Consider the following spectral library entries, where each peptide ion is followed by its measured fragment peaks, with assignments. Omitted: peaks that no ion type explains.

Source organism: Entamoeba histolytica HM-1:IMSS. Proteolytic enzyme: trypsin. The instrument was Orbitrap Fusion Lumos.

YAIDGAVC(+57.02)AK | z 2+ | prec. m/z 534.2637
129.1022	111	y1-H2O+
130.0862	52	y1-NH3+
133.0430	23	imm(C(cam))
136.0756	999	imm(Y)
143.1178	16	int AV-CO
147.1127	90	y1+
157.1334	91	int AI-CO
171.1123	16	int AV
173.0554	37	int DG
185.1286	31	int AI
200.1393	21	y2-H2O+
201.1234	91	y2-NH3+
207.1128	645	a2+
218.1500	45	y2+
228.1343	21	int GAV
229.1184	88	int ID
232.0748	20	int C(+57.02)A
235.1077	492	b2+
244.0930	78	int DGA
331.1421	17	int AVC(+57.02)
343.1612	63	int DGAV
357.1765	25	int AIDG
360.1695	20	y3-H2O+
378.1805	297	y3+
463.2174	15	b4+
477.2487	134	y4+
548.2840	40	y5+
605.3071	350	y6+
702.3218	34	y7-H2O+
703.3116	15	y7-NH3+
720.3333	579	y7+
815.4055	18	y8-H2O+
833.4166	404	y8+
904.4534	156	y9+
Reliability: 0.99

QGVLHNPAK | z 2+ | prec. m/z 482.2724
101.0709	187	a1+
110.0713	366	imm(H)
129.1021	896	y1-H2O+
130.0862	360	y1-NH3+
147.1127	665	y1+
168.0770	162	b2-H2O+
186.0874	141	b2+
218.1499	165	y2+
251.1507	117	int LH
252.1093	386	int HN
283.6560	178	y5++
285.1576	129	b3+
315.2030	508	y3+
316.1690	231	b6-H2O++
364.6964	193	b7-H2O++
412.2223	211	y4-NH3+
429.2455	429	y4+
473.2671	743	parent-H2O++
473.7617	552	parent-NH3++
517.2864	175	b5-H2O+
566.3038	350	y5+
631.3333	230	b6-H2O+
632.3140	999	b6-NH3+
679.3892	179	y6+
800.4091	170	b8-NH3+
Reliability: 0.99

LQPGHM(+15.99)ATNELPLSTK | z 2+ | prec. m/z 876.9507
183.1493	21	int LP-CO
211.1443	26	int LP
214.1551	22	a2+
225.1236	62	b2-NH3+
230.1500	27	y2-H2O+
242.1501	186	b2+
248.1606	121	y2+
280.1656	30	int PLS-H2O
292.1403	105	int PGH
298.1761	38	int PLS
335.1924	199	y3+
439.1756	67	int PGHM(+15.99)
448.2771	24	y4+
510.2115	41	int PGHM(+15.99)A
527.3188	35	y5-H2O+
533.2833	27	b5+
545.3292	519	y5+
548.2476	23	b10++
604.7897	23	b11++
647.3433	100	y12-CH4SO++
658.4108	69	y6+
675.8546	30	y13-CH4SO++
679.3427	181	y12++
680.3219	25	b6+
707.8535	51	y13++
724.3800	477	y14-CH4SO++
747.3751	91	y14-H2O++
756.3790	999	y14++
811.4037	22	y15-H2O++
811.8962	34	y15-NH3++
844.9495	76	parent-CH4SO++
901.4977	39	y8+
1002.5478	80	y9+
1031.4940	22	b10-CH4SO+
1073.5842	154	y10+
1095.4907	28	b10+
1144.5759	47	b11-CH4SO+
1156.6169	113	y11-CH4SO+
1208.5742	75	b11+
1220.6200	108	y11+
1357.6755	24	y12+
1447.7527	145	y14-CH4SO+
1511.7510	150	y14+
Reliability: 0.99